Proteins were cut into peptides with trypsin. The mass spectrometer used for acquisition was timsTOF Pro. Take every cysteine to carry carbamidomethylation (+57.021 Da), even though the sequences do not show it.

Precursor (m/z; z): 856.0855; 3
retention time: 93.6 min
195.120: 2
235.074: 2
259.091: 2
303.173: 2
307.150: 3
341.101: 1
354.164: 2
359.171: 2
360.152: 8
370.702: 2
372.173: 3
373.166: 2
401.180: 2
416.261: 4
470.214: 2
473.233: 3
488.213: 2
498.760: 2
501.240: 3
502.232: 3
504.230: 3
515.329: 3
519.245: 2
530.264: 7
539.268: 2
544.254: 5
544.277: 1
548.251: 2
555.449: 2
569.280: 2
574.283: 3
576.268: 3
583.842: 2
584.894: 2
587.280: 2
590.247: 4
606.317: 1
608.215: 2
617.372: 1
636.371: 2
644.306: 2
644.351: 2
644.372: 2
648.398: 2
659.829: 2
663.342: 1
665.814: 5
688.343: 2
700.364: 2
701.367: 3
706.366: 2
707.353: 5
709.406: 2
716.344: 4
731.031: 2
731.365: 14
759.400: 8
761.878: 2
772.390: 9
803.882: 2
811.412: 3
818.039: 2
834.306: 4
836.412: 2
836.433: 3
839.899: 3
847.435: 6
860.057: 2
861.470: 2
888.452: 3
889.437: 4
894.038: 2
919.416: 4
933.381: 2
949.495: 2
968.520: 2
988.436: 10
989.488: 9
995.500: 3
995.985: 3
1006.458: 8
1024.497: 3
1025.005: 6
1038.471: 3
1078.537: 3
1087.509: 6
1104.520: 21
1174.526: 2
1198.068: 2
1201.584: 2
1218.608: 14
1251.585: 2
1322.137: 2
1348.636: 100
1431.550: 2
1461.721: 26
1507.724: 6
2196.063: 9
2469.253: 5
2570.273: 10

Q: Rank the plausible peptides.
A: EEIFGPVM[Oxidation]SVLPFDTEDEVLQR
How sure: very strong

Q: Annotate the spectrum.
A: 303.17 (y2 +QR), 416.26 (y3 +L), 515.33 (y4 +V), 644.37 (y5 +E), 759.40 (y6 +D), 888.45 (y7 +E), 989.49 (y8 +T), 1104.52 (y9 +D), 1251.59 (y10 +F), 1348.64 (y11 +P), 1461.72 (y12 +L), 731.37 (y12^2), 995.99 (y17^2), 1024.50 (y18^2 +G), 259.09 (b2 +EE), 372.17 (b3 +I), 519.25 (b4 +F), 576.27 (b5 +G), 772.39 (b7 +PV), 919.42 (b8 +M[Oxidation]), 1006.46 (b9 +S), 1218.61 (b11 +VL), 544.25 (y9-NH3^2), 665.81 (y11-H2O^2), 354.16 (b3-H2O), 501.24 (b4-H2O), 988.44 (b9-H2O), 1087.51 (b10-H2O), 235.07 (int. M[Oxidation]S), 530.26 (int. PVM[Oxidation]SV), 590.25 (int. PFDTE), 1025.01 (y18^2 iso1)

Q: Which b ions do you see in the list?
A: b2, b3, b4, b5, b7, b8, b9 and b11.

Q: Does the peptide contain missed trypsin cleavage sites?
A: No site was missed.

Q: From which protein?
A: Aldehyde dehydrogenase family 9 member A1-A (LOC113069931, A0A6P6MR33, Carassius auratus), residues 404 to 425 (shared; other genes: 12).